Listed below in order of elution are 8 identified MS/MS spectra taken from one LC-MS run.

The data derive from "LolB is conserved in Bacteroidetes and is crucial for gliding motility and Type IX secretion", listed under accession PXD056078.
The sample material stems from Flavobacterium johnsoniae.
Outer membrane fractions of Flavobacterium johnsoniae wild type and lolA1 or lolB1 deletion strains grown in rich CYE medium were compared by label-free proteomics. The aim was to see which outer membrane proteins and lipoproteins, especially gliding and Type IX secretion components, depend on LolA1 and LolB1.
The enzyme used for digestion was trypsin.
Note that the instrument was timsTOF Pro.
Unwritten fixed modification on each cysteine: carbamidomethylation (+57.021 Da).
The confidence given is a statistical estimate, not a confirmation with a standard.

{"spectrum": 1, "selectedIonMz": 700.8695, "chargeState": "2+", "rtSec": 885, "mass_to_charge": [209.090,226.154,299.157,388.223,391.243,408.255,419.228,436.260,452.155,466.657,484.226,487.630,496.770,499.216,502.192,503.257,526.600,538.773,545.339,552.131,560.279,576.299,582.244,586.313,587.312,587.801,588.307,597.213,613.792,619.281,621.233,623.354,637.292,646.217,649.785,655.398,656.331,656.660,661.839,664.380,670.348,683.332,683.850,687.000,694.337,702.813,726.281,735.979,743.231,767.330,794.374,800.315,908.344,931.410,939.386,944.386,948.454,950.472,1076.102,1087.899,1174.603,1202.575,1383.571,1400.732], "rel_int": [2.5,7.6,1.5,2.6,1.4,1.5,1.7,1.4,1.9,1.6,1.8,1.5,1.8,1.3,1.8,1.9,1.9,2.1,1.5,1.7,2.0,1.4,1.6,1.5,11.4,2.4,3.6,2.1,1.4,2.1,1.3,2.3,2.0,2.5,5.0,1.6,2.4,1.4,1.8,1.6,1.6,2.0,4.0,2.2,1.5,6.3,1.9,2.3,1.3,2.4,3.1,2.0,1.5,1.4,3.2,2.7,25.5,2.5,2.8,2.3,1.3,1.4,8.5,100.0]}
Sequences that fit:
1) LNPKPGGSFAGNNK - 90%
Theoretical neutral mass: 1399.7208 Da; Precursor mass error: +2.6 ppm; Cleavages seen: 6 of 13
Annotation: b4-NH3 (436.260); y5 (503.257); y11 2+ (538.773); y12 2+ (587.312); b7 (664.380); y8 (794.374); y10-NH3 (931.410); y10 (948.454); p (1400.732)

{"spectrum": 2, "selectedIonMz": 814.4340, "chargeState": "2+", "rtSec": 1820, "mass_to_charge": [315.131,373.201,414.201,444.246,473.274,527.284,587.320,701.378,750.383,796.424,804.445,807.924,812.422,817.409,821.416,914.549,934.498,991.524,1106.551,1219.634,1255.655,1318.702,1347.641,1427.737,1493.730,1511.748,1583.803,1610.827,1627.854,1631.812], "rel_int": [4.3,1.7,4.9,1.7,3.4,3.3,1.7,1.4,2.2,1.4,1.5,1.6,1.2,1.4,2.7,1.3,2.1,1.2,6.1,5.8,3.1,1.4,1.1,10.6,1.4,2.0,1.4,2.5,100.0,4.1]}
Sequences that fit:
1) TVGDLNDVIEKAPEK - 90%
Theoretical neutral mass: 1626.8465 Da; Precursor mass error: +4.3 ppm; Cleavages seen: 4 of 14
Annotation: y4 (444.246); y6 (701.378); b12 (1255.655); y13 (1427.737); p (1627.854)

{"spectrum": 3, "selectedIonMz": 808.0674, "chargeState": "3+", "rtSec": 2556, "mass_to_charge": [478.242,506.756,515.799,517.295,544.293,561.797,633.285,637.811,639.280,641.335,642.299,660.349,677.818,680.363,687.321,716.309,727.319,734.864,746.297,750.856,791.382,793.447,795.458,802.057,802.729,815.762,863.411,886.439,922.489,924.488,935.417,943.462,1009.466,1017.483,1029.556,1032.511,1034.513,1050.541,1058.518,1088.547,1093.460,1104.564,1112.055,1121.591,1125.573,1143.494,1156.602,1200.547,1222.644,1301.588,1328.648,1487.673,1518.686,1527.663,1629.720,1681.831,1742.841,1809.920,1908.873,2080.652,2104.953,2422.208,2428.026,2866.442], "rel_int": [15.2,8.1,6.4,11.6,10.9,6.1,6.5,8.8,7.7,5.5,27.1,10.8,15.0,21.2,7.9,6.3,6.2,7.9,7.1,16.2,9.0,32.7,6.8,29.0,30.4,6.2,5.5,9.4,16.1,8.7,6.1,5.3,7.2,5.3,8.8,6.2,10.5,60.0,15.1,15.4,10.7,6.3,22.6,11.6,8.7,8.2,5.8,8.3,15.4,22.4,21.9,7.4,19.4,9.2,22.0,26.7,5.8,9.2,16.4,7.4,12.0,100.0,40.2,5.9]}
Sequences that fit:
1) AEGALRGWNMGGTAQELYEAGIK - 90%
Theoretical neutral mass: 2421.1747 Da; Precursor mass error: +2.3 ppm; Cleavages seen: 9 of 22
Annotation: b9 2+ (478.242); y5 (517.295); b13-H2O 2+ (642.299); b14-H2O 2+ (677.818); y6 (680.363); b15 2+ (750.856); y15 2+ (791.382); y7 (793.447); p-H2O 3+ (802.057); b17-NH3 2+ (863.411); y8 (922.489); b19-NH3 2+ (1009.466); y9 (1050.541); y10-NH3 (1104.564); y10 (1121.591); b12 (1200.547); y11 (1222.644); b13 (1301.588); b16 (1629.720); b17 (1742.841)

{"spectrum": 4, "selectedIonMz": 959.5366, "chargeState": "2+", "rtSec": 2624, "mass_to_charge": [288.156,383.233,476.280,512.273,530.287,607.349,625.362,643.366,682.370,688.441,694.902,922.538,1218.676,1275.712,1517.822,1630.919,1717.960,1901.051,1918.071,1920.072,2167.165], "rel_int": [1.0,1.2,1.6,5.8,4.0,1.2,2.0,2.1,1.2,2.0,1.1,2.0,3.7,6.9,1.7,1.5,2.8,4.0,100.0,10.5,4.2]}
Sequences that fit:
1) SLSLELGPQASFLVSNKK - 99%
Theoretical neutral mass: 1917.0571 Da; Precursor mass error: +0.8 ppm; Cleavages seen: 9 of 17
Annotation: b3 (288.156); b4-H2O (383.233); y4 (476.280); b5-H2O (512.273); b5 (530.287); b6-H2O (625.362); b6 (643.366); b7-H2O (682.370); y6 (688.441); y13 2+ (694.902); y8 (922.538); y11 (1218.676); y12 (1275.712); y14 (1517.822); y15 (1630.919); y16 (1717.960); p (1918.071)

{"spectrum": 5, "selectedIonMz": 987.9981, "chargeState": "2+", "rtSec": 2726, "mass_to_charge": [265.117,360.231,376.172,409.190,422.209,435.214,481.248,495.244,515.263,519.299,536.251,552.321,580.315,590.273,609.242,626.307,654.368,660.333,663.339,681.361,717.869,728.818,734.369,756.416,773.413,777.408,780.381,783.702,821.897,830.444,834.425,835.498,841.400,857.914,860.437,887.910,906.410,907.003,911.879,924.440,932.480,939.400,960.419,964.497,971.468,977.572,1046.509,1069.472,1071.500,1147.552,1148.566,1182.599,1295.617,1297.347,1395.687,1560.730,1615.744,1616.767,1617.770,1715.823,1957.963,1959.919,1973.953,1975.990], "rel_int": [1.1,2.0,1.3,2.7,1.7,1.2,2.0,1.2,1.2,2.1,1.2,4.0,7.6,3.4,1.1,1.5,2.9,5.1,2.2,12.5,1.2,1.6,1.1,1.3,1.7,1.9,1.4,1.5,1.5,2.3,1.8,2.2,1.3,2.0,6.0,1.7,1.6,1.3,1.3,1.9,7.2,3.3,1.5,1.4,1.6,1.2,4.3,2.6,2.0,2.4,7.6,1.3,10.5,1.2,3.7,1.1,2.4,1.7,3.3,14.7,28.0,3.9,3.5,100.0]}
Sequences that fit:
1) LFVGYTFTDASIDNNGIK - 99%
Theoretical neutral mass: 1973.9735 Da; Precursor mass error: +4.1 ppm; Cleavages seen: 10 of 17
Annotation: b3 (360.231); a5 (552.321); b5 (580.315); y6 (660.333); b6-H2O (663.339); b6 (681.361); y7 (773.413); y16 2+ (857.914); y8 (860.437); y10 (1046.509); y11 (1147.552); y13 (1395.687); y15 (1615.744); b16 (1715.823)

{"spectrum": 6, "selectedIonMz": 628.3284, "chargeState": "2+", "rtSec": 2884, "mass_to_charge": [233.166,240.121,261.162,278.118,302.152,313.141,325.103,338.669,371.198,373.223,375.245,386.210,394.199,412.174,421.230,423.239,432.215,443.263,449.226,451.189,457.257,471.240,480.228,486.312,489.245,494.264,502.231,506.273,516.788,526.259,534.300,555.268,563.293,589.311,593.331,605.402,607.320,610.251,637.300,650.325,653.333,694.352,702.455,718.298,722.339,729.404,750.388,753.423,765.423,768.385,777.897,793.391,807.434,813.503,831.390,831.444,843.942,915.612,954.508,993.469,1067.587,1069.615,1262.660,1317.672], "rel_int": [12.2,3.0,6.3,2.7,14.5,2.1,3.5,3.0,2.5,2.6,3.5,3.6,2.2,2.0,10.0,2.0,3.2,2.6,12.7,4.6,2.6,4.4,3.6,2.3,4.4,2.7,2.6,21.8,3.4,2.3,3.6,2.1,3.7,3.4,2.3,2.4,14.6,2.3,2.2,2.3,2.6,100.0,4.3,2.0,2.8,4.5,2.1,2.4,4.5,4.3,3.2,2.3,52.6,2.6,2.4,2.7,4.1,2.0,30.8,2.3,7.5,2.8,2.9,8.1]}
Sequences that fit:
1) GMIFISTPFSR - 99%
Theoretical neutral mass: 1254.6431 Da; Precursor mass error: -0.7 ppm; Cleavages seen: 6 of 10
Annotation: internal IF-CO (233.166); internal IF (261.162); b3 (302.152); y6-H2O 2+ (338.669); a4 (421.230); b4 (449.226); y4-NH3 (489.245); y4 (506.273); y9 2+ (534.300); y5-H2O (589.311); y5 (607.320); y6 (694.352); b7 (750.388); y7 (807.434); y8 (954.508); y9 (1067.587)

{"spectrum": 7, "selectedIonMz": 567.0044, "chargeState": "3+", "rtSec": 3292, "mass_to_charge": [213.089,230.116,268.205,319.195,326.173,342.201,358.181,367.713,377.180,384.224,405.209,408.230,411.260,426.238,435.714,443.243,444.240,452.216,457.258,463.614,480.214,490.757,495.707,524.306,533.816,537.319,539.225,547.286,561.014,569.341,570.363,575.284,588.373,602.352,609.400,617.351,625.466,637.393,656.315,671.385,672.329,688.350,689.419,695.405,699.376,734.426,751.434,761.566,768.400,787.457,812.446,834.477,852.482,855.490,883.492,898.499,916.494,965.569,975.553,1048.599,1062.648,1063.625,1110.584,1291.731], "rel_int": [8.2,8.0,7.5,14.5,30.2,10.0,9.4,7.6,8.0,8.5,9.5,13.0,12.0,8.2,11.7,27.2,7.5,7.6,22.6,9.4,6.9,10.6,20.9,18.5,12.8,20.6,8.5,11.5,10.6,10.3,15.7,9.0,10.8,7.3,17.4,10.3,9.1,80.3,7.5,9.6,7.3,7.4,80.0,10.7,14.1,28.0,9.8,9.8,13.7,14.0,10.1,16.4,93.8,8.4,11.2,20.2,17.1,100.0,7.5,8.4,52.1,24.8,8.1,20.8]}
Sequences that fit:
1) VVIPDLPIYTQSILK - 90%
Theoretical neutral mass: 1697.9968 Da; Precursor mass error: -3.2 ppm; Cleavages seen: 6 of 14
Annotation: internal IPD (326.173); b5 (524.306); y5-H2O (570.363); y5 (588.373); a6 (609.400); b6 (637.393); y6 (689.419); internal PDLPIY (699.376); y7-H2O (834.477); y7 (852.482); y8 (965.569)

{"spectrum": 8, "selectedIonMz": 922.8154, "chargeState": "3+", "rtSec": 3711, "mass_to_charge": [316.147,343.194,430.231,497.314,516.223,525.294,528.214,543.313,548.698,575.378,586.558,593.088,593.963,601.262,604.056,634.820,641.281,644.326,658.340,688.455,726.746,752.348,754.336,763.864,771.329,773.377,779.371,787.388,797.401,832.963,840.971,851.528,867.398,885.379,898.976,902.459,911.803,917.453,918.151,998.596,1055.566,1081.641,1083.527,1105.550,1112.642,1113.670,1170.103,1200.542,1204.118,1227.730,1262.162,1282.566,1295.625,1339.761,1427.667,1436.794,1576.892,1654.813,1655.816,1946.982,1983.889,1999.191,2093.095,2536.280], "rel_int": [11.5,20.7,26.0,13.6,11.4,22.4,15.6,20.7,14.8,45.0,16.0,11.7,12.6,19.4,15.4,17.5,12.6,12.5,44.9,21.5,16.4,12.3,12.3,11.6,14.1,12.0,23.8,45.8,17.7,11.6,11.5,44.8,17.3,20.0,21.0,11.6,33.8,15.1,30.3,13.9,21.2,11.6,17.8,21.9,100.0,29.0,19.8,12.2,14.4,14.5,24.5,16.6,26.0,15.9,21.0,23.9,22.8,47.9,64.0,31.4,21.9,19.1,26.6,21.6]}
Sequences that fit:
1) TQLSIDEANNNINNINFYLTTLLK - 99%
Theoretical neutral mass: 2765.4236 Da; Precursor mass error: +0.3 ppm; Cleavages seen: 13 of 23
Annotation: b3 (343.194); b4 (430.231); b5-H2O (525.294); b5 (543.313); y5 (575.378); b6 (658.340); y6 (688.455); b7 (787.388); y14 2+ (840.971); y7 (851.528); y8 (998.596); y9 (1112.642); b11 (1200.542); y21-NH3 2+ (1204.118); b12-H2O (1295.625); y11 (1339.761); b13 (1427.667); y12-NH3 (1436.794); b15 (1654.813); b15 isotope (1655.816)